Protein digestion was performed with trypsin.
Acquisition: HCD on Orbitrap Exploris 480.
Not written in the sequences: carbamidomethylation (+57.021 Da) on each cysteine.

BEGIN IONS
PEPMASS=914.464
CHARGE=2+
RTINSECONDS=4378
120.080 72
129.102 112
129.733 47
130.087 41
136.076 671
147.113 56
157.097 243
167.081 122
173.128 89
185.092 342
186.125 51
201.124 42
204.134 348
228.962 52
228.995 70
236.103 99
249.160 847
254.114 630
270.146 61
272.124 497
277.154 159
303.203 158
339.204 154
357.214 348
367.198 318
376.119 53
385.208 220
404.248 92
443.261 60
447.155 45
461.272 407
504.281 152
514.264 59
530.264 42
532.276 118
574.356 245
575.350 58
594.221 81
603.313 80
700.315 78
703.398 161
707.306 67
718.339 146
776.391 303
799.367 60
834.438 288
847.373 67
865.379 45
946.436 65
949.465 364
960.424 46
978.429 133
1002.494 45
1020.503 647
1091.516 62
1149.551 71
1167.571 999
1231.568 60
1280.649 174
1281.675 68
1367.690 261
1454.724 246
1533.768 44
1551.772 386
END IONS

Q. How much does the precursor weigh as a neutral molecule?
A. 1826.913 Da. Working: subtract the proton mass 1.00728 from the m/z, then multiply by 2.

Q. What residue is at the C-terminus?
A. K, that is, lysine.

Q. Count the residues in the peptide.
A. Residues: 17.

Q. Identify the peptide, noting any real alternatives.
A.
1. YIPSSIFADMEIGTVGK (99%)

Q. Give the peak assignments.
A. y11 (1167.571) | a2 (249.160) | Imm-Y (136.076) | y10 (1020.503) | PSS-H2O internal (254.114) | PSS internal (272.124) | y5 (461.272) | y15 (1551.772) | y9 (949.465) | y2 (204.134) | PS internal (185.092) | y15^2 (776.391) | y8 (834.438) | y13 (1367.690) | y14 (1454.724) | y6 (574.356) | VG internal (157.097) | IPSS internal (385.208) | y12 (1280.649) | y7 (703.398) | b2 (277.154) | y3 (303.203) | PS-H2O internal (167.081) | PSSIF internal (532.276) | y1-H2O (129.102) | y4 (404.248) | SI-CO internal (173.128) | PSSIFA internal (603.313) | Imm-F (120.080) | y11-H2O (1149.551) | y5-H2O (443.261) | y1 (147.113) | DME internal (376.119) | y2-H2O (186.125) | y10-H2O (1002.494) | ADME internal (447.155) | y15-H2O (1533.768) | b5-H2O (530.264) | SI internal (201.124) | y1-NH3 (130.087)

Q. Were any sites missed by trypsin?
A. No, none.